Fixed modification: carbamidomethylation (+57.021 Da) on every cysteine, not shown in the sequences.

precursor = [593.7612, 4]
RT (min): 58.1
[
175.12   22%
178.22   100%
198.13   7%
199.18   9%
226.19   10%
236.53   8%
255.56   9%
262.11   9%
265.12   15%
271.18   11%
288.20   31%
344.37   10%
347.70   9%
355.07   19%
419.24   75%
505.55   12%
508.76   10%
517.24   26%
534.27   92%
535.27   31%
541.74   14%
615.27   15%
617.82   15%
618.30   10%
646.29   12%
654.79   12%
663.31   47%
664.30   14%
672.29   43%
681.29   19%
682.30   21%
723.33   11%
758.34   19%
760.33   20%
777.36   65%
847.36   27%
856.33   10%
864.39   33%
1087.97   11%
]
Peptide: EYK[GG]EAIHDM[Oxidation]NFSNEDMIR
Match confidence: almost certain
Modifications: a diglycine remnant of ubiquitin on K3 and oxidation on M9; Chemical formula: C99H150N28O36S2; Error: -2.2 ppm; Protein: Transcription elongation factor A protein-like 4 (TCEAL4, Q96EI5); Protein positions: 140-157; Protein's organism: Homo sapiens; Measured neutral mass: 2371.016 Da; Order not fixed by the main ion series: E1-N10
Fragment annotation: 175.12 y_1 +R, 288.20 y_2 +I, 419.24 y_3 +M, 534.27 y_4 +D, 663.31 y_5 +E, 777.36 y_6 +N, 864.39 y_7 +S, 681.29 b_10^2+, 271.18 y_2-NH3, 760.33 y_6-NH3, 847.36 y_7-NH3, 517.24 b_3-H2O, 646.29 b_4-H2O, 541.74 b_8-H2O^2+, 615.27 b_9-H2O^2+, 672.29 b_10-H2O^2+, 265.12 a_2

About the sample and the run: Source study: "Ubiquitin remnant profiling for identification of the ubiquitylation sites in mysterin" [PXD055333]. The sample analysed here came from Homo sapiens. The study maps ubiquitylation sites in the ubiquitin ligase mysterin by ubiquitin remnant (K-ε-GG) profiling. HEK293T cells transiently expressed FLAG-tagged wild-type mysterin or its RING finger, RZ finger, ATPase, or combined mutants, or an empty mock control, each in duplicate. Conditions of this sample: strain: HEK293T; material: cells; extract: K-ε-GG ubiquitin remnant peptide enrichment. Proteolysis: trypsin. Recorded with HCD fragmentation (instrument: Orbitrap Fusion Lumos).